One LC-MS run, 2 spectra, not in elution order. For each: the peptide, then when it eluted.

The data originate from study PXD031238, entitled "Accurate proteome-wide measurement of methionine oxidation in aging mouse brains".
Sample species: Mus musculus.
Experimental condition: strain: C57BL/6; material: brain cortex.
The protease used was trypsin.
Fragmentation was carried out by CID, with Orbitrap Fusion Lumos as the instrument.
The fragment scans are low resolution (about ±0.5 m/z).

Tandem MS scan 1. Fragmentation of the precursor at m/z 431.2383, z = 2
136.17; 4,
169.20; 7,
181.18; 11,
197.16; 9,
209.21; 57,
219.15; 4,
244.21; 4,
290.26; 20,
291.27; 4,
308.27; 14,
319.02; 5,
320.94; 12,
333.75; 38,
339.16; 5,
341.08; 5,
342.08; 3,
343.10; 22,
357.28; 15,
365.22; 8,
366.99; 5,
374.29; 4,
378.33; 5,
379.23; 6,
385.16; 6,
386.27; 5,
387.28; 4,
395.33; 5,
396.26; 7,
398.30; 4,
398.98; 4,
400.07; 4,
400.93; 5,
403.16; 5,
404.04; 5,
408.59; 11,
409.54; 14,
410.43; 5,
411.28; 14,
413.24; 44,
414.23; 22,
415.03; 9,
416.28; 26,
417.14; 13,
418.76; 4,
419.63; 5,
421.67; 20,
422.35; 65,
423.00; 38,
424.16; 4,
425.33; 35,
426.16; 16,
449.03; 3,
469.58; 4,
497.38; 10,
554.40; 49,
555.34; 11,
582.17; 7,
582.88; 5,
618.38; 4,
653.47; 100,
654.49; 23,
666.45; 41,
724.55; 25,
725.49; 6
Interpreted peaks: 653.47 -> y(6), 422.35 -> precursor-H2O 2+, 209.21 -> b(2), 554.40 -> y(5), 724.55 -> y(7), 654.49 -> y(6) isotope, 290.26 -> b(3)-H2O, 308.27 -> b(3), 555.34 -> y(5) isotope, 181.18 -> a(2), 497.38 -> y(4), 365.22 -> b(4), 725.49 -> y(7) isotope, 244.21 -> y(2), 618.38 -> b(6)
Peptide candidates:
1. HAVGPRPQ: 99%
Elution time: 14.3 minutes

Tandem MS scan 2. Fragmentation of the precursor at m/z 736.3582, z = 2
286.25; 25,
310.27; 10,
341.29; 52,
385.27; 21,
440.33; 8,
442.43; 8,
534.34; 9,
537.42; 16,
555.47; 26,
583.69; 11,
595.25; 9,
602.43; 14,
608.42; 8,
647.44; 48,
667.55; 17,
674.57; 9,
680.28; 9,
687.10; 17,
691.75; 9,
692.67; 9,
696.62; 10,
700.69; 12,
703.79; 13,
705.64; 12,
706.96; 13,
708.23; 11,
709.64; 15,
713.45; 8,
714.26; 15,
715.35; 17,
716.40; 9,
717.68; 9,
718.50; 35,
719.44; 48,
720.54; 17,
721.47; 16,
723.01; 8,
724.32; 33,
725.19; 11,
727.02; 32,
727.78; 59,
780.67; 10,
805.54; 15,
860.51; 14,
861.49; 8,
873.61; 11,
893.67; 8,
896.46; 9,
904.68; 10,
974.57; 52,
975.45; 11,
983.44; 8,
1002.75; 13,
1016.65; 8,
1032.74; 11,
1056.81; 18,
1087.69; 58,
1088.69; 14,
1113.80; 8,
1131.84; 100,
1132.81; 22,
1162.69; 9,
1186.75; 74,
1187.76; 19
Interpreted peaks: 1186.75 -> y(9), 727.78 -> precursor-H2O 2+, 1087.69 -> y(8), 974.57 -> y(7), 286.25 -> b(2), 385.27 -> b(3), 1187.76 -> y(9) isotope, 687.10 -> y(10) 2+, 1088.69 -> y(8) isotope, 860.51 -> y(6), 602.43 -> y(4), 975.45 -> y(7) isotope, 310.27 -> y(2), 1162.69 -> b(9), 713.45 -> y(5)-H2O or a(6), 1016.65 -> b(8)-NH3, 861.49 -> y(6) isotope
Peptide candidates:
1. VWVLNEEYEYK: 99%
Elution time: 54.2 minutes